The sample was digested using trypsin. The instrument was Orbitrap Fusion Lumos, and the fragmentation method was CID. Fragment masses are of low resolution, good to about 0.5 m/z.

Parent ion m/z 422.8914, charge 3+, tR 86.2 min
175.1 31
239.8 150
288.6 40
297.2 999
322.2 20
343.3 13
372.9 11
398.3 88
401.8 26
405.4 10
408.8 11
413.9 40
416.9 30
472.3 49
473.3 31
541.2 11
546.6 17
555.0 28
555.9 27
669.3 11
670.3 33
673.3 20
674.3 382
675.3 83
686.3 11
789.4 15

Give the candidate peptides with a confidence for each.
[+229.1629]-LESDDRFR (near certain)

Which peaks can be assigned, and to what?
297.2 = y4(2+), 674.3 = b4, 239.8 = y3(2+), 398.3 = y6(2+), 675.3 = b4+i, 472.3 = b2, 175.1 = y1, 416.9 = prec-18(3+), 322.2 = y2, 789.4 = b5, 343.3 = b1